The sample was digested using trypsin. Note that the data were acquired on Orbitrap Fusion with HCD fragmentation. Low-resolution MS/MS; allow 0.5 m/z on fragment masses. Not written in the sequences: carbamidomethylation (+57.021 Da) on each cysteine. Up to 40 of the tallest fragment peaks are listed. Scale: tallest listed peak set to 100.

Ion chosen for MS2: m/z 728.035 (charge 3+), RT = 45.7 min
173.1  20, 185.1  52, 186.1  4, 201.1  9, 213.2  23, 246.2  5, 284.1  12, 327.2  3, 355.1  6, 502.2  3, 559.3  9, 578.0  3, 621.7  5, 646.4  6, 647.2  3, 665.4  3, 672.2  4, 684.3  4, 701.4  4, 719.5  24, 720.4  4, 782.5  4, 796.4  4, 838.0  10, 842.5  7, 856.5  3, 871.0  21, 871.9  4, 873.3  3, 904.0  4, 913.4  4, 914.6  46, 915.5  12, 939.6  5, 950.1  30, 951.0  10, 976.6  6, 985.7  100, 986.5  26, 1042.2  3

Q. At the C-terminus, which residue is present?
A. It is arginine (R).

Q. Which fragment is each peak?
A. a2 (185.1), b2 (213.2), y2 (246.2), b3 (284.1), y5 (559.3), y6 (646.4), y6 M+1 (647.2), y14 2+ (719.5), y16 2+ (842.5), y8 (856.5), y17 2+ (871.0), y9 (913.4), y18 2+ (914.6), y19 2+ (950.1), y20-H2O 2+ (976.6), y20 2+ (985.7), y21 2+ (1042.2)

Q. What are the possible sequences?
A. VIAASGMDRPSPSGPLSPSEAR
Confidence in the match: very high, 99%

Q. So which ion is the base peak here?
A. The identity of the m/z 985.7 peak is y20 2+: the last 20 residues (AASGMDRPSPSGPLSPSEAR), charge 2+.

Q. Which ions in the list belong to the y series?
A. y2, y5, y6, y8, y9, y14, y16, y17, y18, y19, y20 and y21.

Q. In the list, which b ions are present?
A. b2 and b3.